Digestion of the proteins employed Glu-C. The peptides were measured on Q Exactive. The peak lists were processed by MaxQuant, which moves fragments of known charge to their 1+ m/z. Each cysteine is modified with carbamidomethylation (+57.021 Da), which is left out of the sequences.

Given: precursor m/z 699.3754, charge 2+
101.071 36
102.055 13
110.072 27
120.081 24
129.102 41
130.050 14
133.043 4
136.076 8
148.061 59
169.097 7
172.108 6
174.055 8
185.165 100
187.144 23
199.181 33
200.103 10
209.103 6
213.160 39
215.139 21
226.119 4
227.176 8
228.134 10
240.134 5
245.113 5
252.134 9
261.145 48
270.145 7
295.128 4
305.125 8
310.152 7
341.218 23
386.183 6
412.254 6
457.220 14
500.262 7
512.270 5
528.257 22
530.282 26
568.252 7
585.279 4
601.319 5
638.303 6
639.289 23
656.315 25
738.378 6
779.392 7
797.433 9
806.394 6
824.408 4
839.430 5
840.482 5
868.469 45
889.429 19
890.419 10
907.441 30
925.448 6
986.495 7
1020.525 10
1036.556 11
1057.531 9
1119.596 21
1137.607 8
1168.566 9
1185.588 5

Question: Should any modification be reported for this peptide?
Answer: No, nothing to report.

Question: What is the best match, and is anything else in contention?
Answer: LVQAFTHAPATLE (0.99)

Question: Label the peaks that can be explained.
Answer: y1+ at 148.061 | y2+ at 261.145 | y5+ at 530.282 | y6+ at 601.319 | y7+ at 738.378 | y8+ at 839.430 | y9+ at 986.495 | y10+ at 1057.531 | y11+ at 1185.588 | b2+ at 213.160 | b3+ at 341.218 | b4+ at 412.254 | b7+ at 797.433 | b8+ at 868.469 | b10+ at 1036.556 | b11+ at 1137.607 | y1-H2O+ at 130.050 | y5-H2O+ at 512.270 | y11-NH3+ at 1168.566 | b11-H2O+ at 1119.596 | a2+ at 185.165 | AP internal at 169.097 | QA-CO internal at 172.108 | TL-CO internal at 187.144 | QA internal at 200.103 | HA internal at 209.103 | TL internal at 215.139 | VQ internal at 228.134 | APA internal at 240.134 | PAT-H2O internal at 252.134 | PAT internal at 270.145 | THA internal at 310.152 | FTH internal at 386.183 | AFTH internal at 457.220 | Imm-Q at 101.071 | Imm-E at 102.055 | Imm-H at 110.072 | Imm-F at 120.081